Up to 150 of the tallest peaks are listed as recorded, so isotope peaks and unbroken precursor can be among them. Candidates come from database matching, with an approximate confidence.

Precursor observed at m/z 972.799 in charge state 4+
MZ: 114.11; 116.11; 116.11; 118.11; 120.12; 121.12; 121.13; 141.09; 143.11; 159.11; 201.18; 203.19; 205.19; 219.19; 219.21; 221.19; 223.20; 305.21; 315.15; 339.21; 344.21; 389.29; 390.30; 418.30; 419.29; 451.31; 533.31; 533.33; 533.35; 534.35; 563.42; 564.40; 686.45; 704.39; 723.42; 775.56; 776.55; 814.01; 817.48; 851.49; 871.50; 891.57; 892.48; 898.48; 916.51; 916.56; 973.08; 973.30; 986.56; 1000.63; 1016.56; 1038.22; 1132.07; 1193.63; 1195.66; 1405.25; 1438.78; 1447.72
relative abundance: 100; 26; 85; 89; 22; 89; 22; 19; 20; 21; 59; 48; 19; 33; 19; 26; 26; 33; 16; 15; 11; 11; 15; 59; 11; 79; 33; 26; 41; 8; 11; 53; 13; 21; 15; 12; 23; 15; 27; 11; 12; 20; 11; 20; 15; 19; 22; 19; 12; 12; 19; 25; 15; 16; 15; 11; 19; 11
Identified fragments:
- y1, 451.31
- y2, 564.40
- y4, 776.55
- y5, 891.57
- y9^2, 814.01
- y12^2, 986.56
- b1, 418.30
- b2, 533.33
- b4, 704.39
- b5, 817.48
- b10^2, 723.42
- b16^2, 1016.56
- b23^3, 1038.22
- a1, 390.30
- intact tag, 305.21
- tag reporter, 114.11
- tag reporter, 116.11
- tag reporter, 116.11
- tag reporter, 118.11
- tag reporter, 120.12
- tag reporter, 121.12
Leading candidate: (+304.21)-IDGNLVIRPYTPVSSDDDK(+304.21)GFVDLVIK(+304.21), 0.90
Formula: C155[13C]21H287N42[15N]3O52
Share of listed intensity explained: 54%
Bond coverage: 12 of 26
Order not fixed by the main ion series: G3-N4, V6-Y10, T11-S15, K19-V22, L24-V25

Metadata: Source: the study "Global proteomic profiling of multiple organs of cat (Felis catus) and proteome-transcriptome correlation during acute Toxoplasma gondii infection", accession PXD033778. Organism(s): Felis catus. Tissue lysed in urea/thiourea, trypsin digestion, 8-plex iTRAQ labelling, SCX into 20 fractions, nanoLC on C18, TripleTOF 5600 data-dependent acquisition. Sample conditions: time: 7 days post-infection. For digestion, trypsin was used. The spectra were recorded on TripleTOF 5600.